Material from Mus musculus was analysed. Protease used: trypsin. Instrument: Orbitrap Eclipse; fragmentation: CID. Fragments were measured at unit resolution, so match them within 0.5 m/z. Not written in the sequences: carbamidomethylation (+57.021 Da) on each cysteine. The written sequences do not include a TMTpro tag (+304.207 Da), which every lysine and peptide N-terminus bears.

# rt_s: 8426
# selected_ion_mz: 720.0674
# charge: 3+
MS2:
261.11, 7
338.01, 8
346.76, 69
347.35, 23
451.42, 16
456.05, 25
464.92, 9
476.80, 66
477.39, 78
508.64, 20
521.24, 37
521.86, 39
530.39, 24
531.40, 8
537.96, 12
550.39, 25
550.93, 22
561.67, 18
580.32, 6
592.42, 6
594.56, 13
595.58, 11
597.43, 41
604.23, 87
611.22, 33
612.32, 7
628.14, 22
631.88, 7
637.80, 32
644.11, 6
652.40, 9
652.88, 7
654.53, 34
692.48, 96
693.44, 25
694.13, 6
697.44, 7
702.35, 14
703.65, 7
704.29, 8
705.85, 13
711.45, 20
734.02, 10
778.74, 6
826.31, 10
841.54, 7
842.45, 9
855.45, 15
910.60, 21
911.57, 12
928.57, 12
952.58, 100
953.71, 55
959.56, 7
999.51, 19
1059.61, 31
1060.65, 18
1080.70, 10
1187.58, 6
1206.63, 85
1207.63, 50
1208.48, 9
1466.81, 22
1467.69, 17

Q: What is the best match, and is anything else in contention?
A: FYLLSMFPYPSGK
Confidence in the match: 0.99

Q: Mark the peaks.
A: y1 451.42 | y4 692.48 | y4++ 346.76 | y5 855.45 | y6 952.58 | y6++ 476.80 | y7++ 550.39 | b4 841.54 | b5 928.57 | b5++ 464.92 | b6 1059.61 | b6++ 530.39 | b7 1206.63 | b7++ 604.23 | b8++ 652.40 | b9 1466.81 | b9++ 734.02 | b11++ 826.31 | b2-H2O 597.43 | b3-NH3 711.45 | b5-H2O 910.60 | b6-H2O++ 521.24 | y4 M+1 693.44 | b5-H2O M+1 911.57 | y6 M+1 953.71 | b6 M+1 1060.65 | b7 M+1 1207.63 | b9 M+1 1467.69